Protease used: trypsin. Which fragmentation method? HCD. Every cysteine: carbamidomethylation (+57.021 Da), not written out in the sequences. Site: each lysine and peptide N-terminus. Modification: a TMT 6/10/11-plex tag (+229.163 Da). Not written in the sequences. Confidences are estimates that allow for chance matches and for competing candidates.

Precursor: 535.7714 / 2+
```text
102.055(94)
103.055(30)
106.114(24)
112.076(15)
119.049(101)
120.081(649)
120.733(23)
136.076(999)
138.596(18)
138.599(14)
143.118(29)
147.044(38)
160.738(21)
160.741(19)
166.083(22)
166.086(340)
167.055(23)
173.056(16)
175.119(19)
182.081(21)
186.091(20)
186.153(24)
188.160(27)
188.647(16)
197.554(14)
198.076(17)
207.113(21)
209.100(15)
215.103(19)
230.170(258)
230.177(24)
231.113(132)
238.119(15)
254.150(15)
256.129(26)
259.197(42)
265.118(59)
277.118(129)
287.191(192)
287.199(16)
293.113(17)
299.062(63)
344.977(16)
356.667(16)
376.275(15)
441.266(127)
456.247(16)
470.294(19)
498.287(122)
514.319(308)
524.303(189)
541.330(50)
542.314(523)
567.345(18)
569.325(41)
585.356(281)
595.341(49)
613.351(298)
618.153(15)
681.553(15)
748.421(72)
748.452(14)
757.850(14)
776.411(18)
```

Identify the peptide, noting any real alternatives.
1. GPGTAYEF, 0.98

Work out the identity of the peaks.
  102.055 imm E
  120.081 imm F
  136.076 imm Y
  166.086 y1
  230.170 cleaved tag
  238.119 int(PGT-H2O)
  256.129 int(PGT)
  259.197 a1
  265.118 int(YE-CO)
  277.118 y2-H2O
  287.191 b1
  293.113 int(YE)
  441.266 b3
  514.319 a4
  524.303 b4-H2O
  542.314 b4
  585.356 a5
  595.341 b5-H2O
  613.351 b5
  748.421 a6
  776.411 b6

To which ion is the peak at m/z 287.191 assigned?
For m/z 287.191, the assignment is b1: the first residue (G), charge 1+.

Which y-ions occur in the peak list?
y1.